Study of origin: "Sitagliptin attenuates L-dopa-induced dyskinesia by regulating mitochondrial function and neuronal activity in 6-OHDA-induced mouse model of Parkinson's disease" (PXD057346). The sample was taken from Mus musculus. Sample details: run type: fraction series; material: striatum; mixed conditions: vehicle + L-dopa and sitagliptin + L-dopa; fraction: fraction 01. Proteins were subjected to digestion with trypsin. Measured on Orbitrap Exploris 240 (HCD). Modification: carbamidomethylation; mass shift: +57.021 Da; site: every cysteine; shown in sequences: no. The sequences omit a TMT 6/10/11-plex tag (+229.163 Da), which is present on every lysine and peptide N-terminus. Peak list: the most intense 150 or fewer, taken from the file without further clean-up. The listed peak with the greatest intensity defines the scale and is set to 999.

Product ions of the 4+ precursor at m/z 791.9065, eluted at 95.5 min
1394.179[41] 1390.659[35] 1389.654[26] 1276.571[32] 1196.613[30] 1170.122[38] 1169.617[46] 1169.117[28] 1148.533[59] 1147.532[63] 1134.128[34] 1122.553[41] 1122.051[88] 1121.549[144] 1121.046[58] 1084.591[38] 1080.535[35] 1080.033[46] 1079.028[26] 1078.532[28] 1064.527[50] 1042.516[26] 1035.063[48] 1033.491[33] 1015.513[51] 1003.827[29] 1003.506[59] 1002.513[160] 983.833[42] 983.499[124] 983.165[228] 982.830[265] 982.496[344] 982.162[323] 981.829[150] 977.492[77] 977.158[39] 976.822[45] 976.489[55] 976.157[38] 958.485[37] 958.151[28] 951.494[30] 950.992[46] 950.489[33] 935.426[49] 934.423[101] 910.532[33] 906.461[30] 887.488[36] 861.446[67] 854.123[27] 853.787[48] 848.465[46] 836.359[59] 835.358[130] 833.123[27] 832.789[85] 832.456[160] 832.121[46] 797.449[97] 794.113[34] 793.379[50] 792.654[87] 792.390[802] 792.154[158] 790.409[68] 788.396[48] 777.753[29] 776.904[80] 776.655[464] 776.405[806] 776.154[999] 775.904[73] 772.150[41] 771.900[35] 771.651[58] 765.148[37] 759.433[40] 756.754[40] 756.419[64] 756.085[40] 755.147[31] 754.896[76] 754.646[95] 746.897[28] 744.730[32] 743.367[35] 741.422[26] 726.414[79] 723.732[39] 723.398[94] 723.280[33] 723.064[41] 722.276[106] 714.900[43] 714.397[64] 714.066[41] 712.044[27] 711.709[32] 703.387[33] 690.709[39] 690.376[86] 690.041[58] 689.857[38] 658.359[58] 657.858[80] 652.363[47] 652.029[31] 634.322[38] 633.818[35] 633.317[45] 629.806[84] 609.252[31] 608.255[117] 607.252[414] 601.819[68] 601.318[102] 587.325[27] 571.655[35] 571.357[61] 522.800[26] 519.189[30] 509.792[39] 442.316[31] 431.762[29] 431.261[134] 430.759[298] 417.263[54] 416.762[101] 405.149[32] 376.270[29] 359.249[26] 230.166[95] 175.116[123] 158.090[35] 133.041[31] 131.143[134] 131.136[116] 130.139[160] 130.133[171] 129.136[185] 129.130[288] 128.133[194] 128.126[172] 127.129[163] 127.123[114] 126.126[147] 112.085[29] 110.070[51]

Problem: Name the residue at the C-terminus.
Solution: Arginine, written R.

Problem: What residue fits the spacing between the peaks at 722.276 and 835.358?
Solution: The spacing of 113.082 matches leucine or isoleucine (L/I), whose residue mass is 113.084.

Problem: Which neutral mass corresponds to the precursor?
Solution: Using (m/z − 1.00728) × 4, the mass is 3163.597 Da.

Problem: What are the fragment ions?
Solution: y1+ +R = 175.116; y5+ = 607.252; y6+ +D = 722.276; y7+ +L = 835.358; y8+ +V = 934.423; y9+ +V = 1033.491; y10+ +N = 1147.532; y11+ +E = 1276.571; y12+ +I = 1389.654; y16++ = 950.489; b4++ = 430.759; b7++ +M[Oxidation]EE = 633.317; b8++ +I = 689.857; y1-NH3+ = 158.090; y3-NH3+ = 405.149; y4-NH3+ = 519.189; precursor-CH4SO++++ = 775.904; imm(R-NH3) = 112.085; imm(C(cam)) = 133.041; intact tag = 230.166; reporter = 126.126; reporter = 127.123; reporter = 127.129; reporter = 128.126; reporter = 128.133; reporter = 129.130; reporter = 129.136; reporter = 130.133; reporter = 130.139; reporter = 131.136; reporter = 131.143; b4++ isotope = 431.261; b4++ 2nd isotope = 431.762; y5+ isotope = 608.255; y5+ 2nd isotope = 609.252; b7++ isotope = 633.818; b7++ 2nd isotope = 634.322; y6+ isotope = 723.280; y7+ isotope = 836.359; y8+ isotope = 935.426; y16++ isotope = 950.992; y16++ 2nd isotope = 951.494; y10+ isotope = 1148.533; y12+ isotope = 1390.659

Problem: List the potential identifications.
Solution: GKTDM[Oxidation]EEIIQRIENVVLDANCSR
Estimated confidence: 99%

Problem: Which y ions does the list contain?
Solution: y1, y5, y6, y7, y8, y9, y10, y11, y12 and y16.

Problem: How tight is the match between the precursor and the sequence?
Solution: Taking 791.9166 as the calculated m/z, the error equals -12.7 ppm.

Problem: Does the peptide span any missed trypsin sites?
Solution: 2: after K2 and R11.